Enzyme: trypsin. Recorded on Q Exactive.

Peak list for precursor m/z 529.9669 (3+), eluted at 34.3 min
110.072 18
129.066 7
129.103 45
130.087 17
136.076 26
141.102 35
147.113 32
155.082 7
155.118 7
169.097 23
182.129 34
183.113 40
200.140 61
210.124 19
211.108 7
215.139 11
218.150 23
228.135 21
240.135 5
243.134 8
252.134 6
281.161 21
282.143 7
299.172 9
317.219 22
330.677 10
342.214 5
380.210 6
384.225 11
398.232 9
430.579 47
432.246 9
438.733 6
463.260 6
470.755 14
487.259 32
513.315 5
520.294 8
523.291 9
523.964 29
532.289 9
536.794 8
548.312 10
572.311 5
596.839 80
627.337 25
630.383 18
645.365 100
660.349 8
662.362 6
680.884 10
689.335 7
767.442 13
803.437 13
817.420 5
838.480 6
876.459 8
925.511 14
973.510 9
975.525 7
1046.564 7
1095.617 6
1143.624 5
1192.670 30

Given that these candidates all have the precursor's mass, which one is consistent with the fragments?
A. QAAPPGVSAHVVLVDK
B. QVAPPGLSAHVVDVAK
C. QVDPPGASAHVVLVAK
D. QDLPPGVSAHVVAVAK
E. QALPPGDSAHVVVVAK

Answer B: QVAPPGLSAHVVDVAK.

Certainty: secure, 99%
Fragment ions:
| m/z | ion |
|---|---|
| 645.365 | y13^2+ |
| 596.839 | y12^2+ |
| 200.140 | a2 |
| 430.579 | y13^3+ |
| 129.103 | y1-H2O |
| 141.102 | internal AP-CO |
| 147.113 | y1 |
| 1192.670 | y12 |
| 523.964 | prec-H2O^3+ |
| 627.337 | b13-H2O^2+ |
| 169.097 | internal AP |
| 218.150 | y2 |
| 317.219 | y3 |
| 281.161 | b3-H2O |
| 228.135 | b2 |
| 210.124 | b2-H2O |
| 630.383 | y6 |
| 110.072 | immonium H |
| 130.087 | y1-NH3 |
| 470.755 | b10-H2O^2+ |
| 925.511 | y9 |
| 767.442 | y7 |
| 803.437 | b9-H2O |
| 384.225 | y7^2+ |
| 680.884 | y14^2+ |
| 548.312 | y11^2+ |
| 299.172 | b3 |
| 432.246 | y4 |
| 532.289 | b6-H2O |
| 523.291 | internal PPGLSA |
| 520.294 | b11-H2O^2+ |
| 155.082 | internal PG |
| 211.108 | b2-NH3 |
| 282.143 | b3-NH3 |
| 1095.617 | y11 |
| 252.134 | internal PPG |
| 463.260 | y9^2+ |
| 838.480 | y8 |